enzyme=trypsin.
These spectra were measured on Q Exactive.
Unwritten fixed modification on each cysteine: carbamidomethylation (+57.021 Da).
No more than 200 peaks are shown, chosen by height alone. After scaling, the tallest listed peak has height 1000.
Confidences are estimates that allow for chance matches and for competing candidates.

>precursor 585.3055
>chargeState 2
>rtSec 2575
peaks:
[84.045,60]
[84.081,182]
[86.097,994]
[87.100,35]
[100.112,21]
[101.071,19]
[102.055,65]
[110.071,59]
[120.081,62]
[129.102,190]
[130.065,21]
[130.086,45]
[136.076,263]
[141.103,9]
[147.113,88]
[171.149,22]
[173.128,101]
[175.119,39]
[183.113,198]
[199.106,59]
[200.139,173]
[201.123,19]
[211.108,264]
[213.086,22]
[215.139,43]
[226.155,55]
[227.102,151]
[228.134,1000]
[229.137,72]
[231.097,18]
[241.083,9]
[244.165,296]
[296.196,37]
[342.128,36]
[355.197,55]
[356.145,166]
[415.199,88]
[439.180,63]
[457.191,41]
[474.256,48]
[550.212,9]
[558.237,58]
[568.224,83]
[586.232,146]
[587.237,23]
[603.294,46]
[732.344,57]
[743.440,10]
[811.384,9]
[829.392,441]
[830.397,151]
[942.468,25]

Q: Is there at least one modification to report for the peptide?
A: No.

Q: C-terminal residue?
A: K, lysine.

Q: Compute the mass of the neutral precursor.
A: That works out to 1168.596 Da: (m/z − 1.00728) × 2.

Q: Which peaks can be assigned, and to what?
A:
147.113	y1
244.165	y2
474.256	y4
603.294	y5
732.344	y6
829.392	y7
415.199	y7++
942.468	y8
228.134	b2
129.102	y1-H2O
130.086	y1-NH3
226.155	y2-H2O
355.197	y3-H2O
811.384	y7-H2O
211.108	b2-NH3
200.139	a2
199.106	int(PE-CO)
213.086	int(ET-H2O)
227.102	int(PE)
231.097	int(ET)
356.145	int(PEE)
457.191	int(PEET)
586.232	int(PEETE)
84.045	imm(E-H2O)
84.081	imm(K-NH3)
86.097	imm(L/I)
102.055	imm(E)
87.100	imm(L/I) isotope
229.137	b2 isotope
587.237	int(PEETE) isotope
830.397	y7 isotope

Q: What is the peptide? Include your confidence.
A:
#1 LNIPEETEPK (firm)